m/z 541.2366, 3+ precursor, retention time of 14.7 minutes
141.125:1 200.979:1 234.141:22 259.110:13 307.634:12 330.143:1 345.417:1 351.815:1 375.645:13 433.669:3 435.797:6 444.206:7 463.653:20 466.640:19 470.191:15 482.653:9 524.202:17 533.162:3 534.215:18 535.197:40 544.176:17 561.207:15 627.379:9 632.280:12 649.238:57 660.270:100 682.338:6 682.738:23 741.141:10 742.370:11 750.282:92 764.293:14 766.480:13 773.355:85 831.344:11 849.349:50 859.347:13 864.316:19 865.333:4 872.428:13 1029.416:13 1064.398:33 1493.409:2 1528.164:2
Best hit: REDC[Carbamidomethyl]VLVTDEDDR
How sure: very strong
Molecular formula: C63H104N20O28S
Monoisotopic mass: 1620.7050 Da
Mass error: -10.5 ppm
Matched intensity: 57%
Cleavages seen: 6 of 12
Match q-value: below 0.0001
Source protein: CBS-domain-containing protein (PDIGIT_LOCUS11609, A0A9W4XUU2)
Species: Periconia digitata
Measured neutral mass: 1620.688 Da
Order not shown by the fragments: R1-C4, E10-R13
Fragment ions: 534.22 = y4+, 649.24 = y5+, 750.28 = y6+, 375.65 = y6++, 849.35 = y7+, 561.21 = b4+, 660.27 = b5+, 773.36 = b6+, 872.43 = b7+, 831.34 = y7-H2O+, 544.18 = b4-NH3+, 632.28 = a5+

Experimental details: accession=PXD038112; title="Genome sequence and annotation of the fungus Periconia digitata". Sample origin: Periconia digitata. Mycelium ground in liquid nitrogen, sequential Tris/NaCl/urea/guanidine extraction, reduction, alkylation, trypsin digestion, C18 cleanup; nanoUHPLC timsTOF Pro PASEF DDA, Aurora C18 column, 57 min gradient. Experimental condition: strain: Y3 (CNCM I-4278); material: mycelium. Enzymatic digestion was performed using trypsin. Data were collected on timsTOF Pro.